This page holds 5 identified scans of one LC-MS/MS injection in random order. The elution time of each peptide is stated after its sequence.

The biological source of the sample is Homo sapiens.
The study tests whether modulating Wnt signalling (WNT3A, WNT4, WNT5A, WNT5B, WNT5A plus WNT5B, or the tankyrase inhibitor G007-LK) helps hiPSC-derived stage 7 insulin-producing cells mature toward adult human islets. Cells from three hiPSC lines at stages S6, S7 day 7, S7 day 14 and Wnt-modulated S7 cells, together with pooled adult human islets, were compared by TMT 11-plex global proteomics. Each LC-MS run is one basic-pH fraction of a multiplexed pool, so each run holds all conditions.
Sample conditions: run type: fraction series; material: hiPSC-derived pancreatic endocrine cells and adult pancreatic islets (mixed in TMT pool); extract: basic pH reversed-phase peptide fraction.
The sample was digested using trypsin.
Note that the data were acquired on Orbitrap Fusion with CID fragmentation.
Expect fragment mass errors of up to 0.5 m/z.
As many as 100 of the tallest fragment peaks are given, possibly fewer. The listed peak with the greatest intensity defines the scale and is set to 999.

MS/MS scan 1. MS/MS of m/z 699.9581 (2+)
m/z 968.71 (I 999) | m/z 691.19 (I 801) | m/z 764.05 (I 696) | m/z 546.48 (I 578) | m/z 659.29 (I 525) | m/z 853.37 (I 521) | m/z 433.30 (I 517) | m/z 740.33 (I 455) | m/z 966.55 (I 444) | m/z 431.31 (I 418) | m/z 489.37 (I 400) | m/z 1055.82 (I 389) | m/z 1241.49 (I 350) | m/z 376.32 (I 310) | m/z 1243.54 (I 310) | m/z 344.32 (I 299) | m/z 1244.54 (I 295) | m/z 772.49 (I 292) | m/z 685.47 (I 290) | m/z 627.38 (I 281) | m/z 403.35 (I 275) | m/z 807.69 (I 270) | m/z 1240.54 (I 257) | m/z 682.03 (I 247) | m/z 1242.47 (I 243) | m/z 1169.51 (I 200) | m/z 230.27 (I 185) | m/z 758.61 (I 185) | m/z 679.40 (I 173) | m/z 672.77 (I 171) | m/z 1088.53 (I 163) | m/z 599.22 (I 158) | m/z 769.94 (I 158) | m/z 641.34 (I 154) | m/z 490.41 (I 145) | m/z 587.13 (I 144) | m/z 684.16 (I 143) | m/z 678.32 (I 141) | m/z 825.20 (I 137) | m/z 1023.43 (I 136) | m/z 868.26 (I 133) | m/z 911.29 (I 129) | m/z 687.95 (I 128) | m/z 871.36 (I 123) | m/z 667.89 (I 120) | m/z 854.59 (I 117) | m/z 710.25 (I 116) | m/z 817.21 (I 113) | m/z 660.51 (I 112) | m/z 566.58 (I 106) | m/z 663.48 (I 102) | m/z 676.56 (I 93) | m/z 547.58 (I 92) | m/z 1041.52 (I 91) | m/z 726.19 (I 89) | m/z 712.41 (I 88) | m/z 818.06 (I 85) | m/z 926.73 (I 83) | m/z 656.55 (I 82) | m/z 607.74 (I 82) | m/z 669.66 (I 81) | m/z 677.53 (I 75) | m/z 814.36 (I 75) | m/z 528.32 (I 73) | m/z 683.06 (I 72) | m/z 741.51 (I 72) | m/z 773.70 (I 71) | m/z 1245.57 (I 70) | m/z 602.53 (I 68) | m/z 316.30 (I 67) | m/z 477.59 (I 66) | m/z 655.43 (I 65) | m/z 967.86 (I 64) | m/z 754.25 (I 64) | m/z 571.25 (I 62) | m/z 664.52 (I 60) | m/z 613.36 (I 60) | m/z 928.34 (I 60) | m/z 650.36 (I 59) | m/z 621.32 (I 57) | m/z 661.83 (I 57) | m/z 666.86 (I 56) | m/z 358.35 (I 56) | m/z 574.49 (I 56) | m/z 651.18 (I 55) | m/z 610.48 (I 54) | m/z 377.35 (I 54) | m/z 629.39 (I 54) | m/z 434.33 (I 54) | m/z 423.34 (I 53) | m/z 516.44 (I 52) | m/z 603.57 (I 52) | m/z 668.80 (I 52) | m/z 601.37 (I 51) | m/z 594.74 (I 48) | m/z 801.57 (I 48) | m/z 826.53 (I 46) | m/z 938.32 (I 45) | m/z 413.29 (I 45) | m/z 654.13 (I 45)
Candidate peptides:
1. [TMT6plex]-NSPVLLLGK[TMT6plex] 99%
Peak annotations: a1 (316.30) | b1 (344.32) | y1-H2O (358.35) | y1 (376.32) | y1 M+1 (377.35) | a2 (403.35) | b2-H2O (413.29) | b2 (431.31) | y2 (433.30) | y2 M+1 (434.33) | y3 (546.48) | y3 M+1 (547.58) | b4-NH3 (610.48) | b4 (627.38) | y4 (659.29) | p-H2O^2 (691.19) | b5 (740.33) | b5 M+1 (741.51) | y5 (772.49) | b6 (853.37) | b7 (966.55) | y7 (968.71) | y8 (1055.82)
Retention time: 135.2 min

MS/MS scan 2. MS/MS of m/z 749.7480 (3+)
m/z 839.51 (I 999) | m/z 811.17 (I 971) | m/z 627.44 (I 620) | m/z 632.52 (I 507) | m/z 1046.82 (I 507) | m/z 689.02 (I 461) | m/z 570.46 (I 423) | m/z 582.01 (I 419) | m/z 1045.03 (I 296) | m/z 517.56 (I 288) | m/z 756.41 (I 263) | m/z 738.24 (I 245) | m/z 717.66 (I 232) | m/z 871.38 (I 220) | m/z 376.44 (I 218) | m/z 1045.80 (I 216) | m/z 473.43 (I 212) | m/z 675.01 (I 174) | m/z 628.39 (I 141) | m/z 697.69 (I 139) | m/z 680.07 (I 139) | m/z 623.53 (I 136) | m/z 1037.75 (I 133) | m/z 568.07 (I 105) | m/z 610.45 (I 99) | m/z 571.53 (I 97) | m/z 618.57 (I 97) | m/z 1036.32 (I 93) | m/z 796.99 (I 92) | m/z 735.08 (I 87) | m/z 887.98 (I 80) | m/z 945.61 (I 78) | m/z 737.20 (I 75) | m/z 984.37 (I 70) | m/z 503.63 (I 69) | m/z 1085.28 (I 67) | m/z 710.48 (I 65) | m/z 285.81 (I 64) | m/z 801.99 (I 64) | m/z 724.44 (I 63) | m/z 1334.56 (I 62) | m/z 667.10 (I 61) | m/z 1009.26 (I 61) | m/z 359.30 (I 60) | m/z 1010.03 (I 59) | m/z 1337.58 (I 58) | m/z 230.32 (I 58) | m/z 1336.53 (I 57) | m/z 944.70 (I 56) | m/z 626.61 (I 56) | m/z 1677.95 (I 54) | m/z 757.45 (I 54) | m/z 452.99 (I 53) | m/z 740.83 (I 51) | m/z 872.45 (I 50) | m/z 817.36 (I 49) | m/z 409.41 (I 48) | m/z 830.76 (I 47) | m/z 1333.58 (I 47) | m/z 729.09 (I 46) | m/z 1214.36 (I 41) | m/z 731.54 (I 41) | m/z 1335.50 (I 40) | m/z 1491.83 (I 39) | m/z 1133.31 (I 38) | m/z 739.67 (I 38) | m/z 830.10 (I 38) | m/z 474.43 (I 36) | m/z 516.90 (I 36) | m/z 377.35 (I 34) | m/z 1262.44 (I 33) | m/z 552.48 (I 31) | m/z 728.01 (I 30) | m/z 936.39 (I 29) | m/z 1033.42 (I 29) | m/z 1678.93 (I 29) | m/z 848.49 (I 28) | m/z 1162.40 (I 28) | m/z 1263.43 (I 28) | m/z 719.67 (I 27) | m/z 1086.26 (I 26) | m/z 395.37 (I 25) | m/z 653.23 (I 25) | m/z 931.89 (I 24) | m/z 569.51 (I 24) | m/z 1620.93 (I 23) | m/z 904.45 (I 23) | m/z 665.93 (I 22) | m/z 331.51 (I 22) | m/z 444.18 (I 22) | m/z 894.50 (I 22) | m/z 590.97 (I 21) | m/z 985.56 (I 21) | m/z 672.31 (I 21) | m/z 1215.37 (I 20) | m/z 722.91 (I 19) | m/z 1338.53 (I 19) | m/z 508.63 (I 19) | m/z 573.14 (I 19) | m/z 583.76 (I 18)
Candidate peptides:
1. [TMT6plex]-ETK[TMT6plex]SEETLDEGPPK[TMT6plex] 99%
Peak annotations: y1 (376.44) | y1 M+1 (377.35) | b3^2 (409.41) | b4^2 (452.99) | y2 (473.43) | y2 M+1 (474.43) | b5^2 (517.56) | y3-H2O (552.48) | y3 (570.46) | y3 M+1 (571.53) | b6^2 (582.01) | y4-NH3 (610.45) | b7-H2O^2 (623.53) | y4 (627.44) | y4 M+1 (628.39) | b7^2 (632.52) | y10^2 (672.31) | b8-H2O^2 (680.07) | b8^2 (689.02) | y5 (756.41) | y5 M+1 (757.45) | b10^2 (811.17) | b11^2 (839.51) | y6 (871.38) | y6 M+1 (872.45) | b12^2 (887.98) | y12^2 (894.50) | b9 (1491.83) | b10 (1620.93) | b11 (1677.95) | b11 M+1 (1678.93)
Retention time: 58.8 min

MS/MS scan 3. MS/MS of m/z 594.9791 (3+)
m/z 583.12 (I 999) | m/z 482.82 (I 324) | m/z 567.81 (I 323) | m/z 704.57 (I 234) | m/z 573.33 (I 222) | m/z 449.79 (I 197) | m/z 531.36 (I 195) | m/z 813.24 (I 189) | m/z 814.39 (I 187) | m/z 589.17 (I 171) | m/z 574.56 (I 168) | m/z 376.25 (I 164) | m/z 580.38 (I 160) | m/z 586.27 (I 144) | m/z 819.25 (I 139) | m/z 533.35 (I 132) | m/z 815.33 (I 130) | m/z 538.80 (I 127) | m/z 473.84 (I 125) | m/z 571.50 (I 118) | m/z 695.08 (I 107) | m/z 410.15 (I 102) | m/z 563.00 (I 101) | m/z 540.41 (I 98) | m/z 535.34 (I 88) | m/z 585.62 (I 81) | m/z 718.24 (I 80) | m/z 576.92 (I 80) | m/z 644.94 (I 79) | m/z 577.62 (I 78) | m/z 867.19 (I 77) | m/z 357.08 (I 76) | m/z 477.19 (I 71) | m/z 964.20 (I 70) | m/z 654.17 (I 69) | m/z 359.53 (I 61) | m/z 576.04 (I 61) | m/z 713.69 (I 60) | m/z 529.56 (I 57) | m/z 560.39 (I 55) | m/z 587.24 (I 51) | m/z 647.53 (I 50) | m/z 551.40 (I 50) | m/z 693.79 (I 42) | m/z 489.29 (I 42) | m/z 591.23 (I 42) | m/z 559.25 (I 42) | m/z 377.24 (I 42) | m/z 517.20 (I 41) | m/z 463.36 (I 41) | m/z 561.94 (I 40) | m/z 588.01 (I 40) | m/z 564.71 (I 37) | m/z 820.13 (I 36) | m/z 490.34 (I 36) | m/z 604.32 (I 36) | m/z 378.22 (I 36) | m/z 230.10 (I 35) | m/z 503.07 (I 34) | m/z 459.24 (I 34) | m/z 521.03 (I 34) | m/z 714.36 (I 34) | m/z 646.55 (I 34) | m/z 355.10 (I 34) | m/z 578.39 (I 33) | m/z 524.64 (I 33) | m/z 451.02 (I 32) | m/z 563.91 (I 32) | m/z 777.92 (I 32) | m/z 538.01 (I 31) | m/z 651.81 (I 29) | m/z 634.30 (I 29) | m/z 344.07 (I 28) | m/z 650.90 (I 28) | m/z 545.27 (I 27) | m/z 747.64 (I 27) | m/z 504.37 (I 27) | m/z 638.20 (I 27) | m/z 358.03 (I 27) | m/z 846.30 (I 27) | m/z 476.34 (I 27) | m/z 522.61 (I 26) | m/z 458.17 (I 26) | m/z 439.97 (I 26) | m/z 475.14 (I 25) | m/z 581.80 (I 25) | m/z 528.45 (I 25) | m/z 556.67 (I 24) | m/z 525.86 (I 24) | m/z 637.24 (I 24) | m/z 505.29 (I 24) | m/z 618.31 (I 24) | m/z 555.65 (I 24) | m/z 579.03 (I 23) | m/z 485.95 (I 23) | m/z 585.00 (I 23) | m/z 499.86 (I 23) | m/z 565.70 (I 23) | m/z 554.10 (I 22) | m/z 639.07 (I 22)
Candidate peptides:
1. [TMT6plex]-LDLM[Oxidation]TPYLNTSNR 99%
Peak annotations: y3 (376.25) | y3 M+1 (377.24) | b6-H2O^2 (449.79) | y8-H2O^2 (473.84) | y8^2 (482.82) | b7-H2O^2 (531.36) | y9^2 (533.35) | b7^2 (540.41) | b3 (571.50) | y5-H2O (573.33) | p-H2O^3 (589.17) | y6 or b10^2 (704.57)
Retention time: 130.4 min

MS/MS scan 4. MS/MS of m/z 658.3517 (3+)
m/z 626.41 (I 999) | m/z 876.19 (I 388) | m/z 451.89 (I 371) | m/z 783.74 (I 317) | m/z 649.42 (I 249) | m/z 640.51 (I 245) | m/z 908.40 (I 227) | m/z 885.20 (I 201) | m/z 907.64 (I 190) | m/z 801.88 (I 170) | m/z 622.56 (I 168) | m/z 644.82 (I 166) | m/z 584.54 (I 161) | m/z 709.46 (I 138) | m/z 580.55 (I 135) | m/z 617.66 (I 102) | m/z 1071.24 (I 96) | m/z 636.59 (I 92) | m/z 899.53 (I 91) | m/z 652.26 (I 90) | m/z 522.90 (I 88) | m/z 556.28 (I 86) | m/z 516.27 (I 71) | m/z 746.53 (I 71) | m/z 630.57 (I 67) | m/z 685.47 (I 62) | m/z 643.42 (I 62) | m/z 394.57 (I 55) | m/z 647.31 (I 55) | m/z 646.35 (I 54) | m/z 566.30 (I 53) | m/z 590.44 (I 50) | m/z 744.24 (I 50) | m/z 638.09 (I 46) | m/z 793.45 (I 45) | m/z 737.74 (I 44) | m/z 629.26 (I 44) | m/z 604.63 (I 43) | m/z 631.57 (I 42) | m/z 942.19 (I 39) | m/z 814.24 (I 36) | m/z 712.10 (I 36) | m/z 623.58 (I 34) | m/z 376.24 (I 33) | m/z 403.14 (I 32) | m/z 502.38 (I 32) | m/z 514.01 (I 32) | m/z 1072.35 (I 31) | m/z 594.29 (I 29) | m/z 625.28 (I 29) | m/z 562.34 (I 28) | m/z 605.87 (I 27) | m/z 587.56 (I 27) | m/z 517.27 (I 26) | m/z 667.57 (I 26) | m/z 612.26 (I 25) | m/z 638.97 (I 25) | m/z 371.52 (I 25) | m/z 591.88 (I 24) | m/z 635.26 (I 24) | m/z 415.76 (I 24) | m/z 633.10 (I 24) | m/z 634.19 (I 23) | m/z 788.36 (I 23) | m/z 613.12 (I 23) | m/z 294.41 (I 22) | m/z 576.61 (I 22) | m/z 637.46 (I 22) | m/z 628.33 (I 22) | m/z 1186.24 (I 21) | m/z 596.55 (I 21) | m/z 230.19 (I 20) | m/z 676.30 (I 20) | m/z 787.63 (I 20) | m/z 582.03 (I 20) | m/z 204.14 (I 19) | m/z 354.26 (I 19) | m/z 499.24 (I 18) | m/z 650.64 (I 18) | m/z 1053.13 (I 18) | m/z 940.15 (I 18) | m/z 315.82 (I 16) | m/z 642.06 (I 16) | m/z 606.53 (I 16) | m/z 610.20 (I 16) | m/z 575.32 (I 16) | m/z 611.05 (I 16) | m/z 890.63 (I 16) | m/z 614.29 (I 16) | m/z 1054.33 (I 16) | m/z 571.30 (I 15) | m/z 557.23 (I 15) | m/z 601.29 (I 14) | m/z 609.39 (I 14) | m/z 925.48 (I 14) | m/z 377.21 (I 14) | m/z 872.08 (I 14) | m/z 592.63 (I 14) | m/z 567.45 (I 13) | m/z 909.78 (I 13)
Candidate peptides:
1. [TMT6plex]-K[TMT6plex]AEDEQEEGQPVR 99%
Peak annotations: b4^2 (451.89) | y5 (556.28) | y5 M+1 (557.23) | b6^2 (580.55) | b1 (587.56) | a2 (630.57) | b2-H2O (640.51) | b7^2 (644.82) | y11-H2O^2 (649.42) | p-H2O^3 (652.26) | b8^2 (709.46) | b10^2 (801.88)
Retention time: 21.2 min

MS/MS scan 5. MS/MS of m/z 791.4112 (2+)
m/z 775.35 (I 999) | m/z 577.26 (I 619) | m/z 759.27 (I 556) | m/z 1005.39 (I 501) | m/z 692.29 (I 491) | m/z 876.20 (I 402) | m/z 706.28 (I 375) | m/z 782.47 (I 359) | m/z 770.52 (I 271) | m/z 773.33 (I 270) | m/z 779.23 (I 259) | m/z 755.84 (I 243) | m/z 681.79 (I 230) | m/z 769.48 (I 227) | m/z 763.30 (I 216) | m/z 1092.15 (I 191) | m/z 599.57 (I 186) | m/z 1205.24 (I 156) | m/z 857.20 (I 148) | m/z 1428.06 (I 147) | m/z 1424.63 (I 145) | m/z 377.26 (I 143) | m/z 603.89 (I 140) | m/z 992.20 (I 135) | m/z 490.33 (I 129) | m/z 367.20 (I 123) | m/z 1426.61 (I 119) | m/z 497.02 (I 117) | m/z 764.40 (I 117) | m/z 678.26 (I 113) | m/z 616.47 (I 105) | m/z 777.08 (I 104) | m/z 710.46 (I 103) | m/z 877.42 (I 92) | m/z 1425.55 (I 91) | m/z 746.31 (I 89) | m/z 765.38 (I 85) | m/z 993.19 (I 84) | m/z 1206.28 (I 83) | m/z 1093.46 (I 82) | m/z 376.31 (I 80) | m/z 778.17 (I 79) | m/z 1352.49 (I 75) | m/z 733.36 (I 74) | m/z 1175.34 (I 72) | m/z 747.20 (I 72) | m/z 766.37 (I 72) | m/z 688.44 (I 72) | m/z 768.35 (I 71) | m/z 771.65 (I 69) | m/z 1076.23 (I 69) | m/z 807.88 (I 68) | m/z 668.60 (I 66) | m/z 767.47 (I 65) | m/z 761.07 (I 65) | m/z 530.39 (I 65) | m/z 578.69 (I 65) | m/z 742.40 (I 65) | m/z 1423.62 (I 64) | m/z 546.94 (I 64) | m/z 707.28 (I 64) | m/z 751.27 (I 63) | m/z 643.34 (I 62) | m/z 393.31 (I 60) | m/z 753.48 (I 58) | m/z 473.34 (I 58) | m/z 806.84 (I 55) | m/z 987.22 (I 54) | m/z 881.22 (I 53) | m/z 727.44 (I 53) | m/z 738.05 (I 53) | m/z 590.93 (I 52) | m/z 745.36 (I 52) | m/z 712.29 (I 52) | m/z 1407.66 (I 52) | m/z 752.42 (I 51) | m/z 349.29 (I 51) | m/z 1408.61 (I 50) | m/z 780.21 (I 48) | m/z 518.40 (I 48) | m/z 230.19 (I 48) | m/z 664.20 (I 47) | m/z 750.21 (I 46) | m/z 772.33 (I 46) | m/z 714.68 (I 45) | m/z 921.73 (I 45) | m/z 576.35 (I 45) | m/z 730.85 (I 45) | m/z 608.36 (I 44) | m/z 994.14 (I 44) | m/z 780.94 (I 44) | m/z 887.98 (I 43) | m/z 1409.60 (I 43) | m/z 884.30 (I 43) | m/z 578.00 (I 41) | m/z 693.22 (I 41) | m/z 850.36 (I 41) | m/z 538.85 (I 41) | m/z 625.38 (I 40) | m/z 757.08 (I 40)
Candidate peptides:
1. [TMT6plex]-FLSEPSDAVTMR 99%
Peak annotations: a1 (349.29) | b1 (377.26) | b2 (490.33) | y5 or b3 (577.26) | a4 (678.26) | b4-H2O (688.44) | y6 (692.29) | y6 M+1 (693.22) | b4 (706.28) | b4 M+1 (707.28) | a5 (775.35) | y7 (779.23) | y7 M+1 (780.21) | p-H2O^2 (782.47) | y8 (876.20) | y9 (1005.39) | b11 (1407.66) | b11 M+1 (1408.61)
Retention time: 112.5 min